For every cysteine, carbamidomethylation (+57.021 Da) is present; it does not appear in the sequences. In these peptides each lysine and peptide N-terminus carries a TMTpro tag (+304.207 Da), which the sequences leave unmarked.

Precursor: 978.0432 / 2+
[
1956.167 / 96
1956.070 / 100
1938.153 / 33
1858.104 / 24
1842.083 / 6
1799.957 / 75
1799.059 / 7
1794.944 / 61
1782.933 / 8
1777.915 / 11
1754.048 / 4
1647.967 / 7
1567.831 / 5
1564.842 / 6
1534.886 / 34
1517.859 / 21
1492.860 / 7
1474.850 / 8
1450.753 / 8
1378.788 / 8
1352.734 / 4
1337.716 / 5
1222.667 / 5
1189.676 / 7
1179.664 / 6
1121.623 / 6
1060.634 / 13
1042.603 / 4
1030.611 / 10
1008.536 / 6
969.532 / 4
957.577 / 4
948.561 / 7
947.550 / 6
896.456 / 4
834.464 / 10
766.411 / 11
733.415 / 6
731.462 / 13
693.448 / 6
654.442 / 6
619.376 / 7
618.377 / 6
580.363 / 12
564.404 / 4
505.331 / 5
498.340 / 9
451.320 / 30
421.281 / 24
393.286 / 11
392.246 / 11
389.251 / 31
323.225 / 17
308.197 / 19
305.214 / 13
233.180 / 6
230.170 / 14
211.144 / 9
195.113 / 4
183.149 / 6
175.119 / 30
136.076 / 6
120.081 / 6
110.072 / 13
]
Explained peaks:
389.25 → y3
175.12 → y1
305.21 → tag ion
1060.63 → b7
766.41 → y6
392.25 → b1
834.46 → b5
1450.75 → y12
619.38 → b3
948.56 → b6 isotope
1189.68 → b8
136.08 → imm Y
1008.54 → y8
733.42 → b4
1121.62 → y9
947.55 → b6
1222.67 → y10
505.33 → b2
1352.73 → b9
969.53 → precursor-NH3^2+
Sequences that fit: {"SLNNTLLEYVDLTR": "99%"}
PTMs: only the fixed ones | Molecular formula: C80[13C]7H144N20[15N]2O28 | Calculated mass: 1954.0696 Da | Error: +1.2 ppm | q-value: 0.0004 | Source protein: Protein furry homolog-like isoform X2 (FRYL, A0A9F5MW85) | Organism: Python bivittatus | Order not fixed by the main ion series: V10-D11, L12-T13

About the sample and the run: The sample comes from Python bivittatus. Sample details: material: heart ventricle tissue; mixed: pooled feeding timepoints (TMT multiplex). The digestion used trypsin. Acquisition instrument: Q Exactive HF-X. Where isotope peaks gave a fragment's charge, it was converted to its singly charged m/z.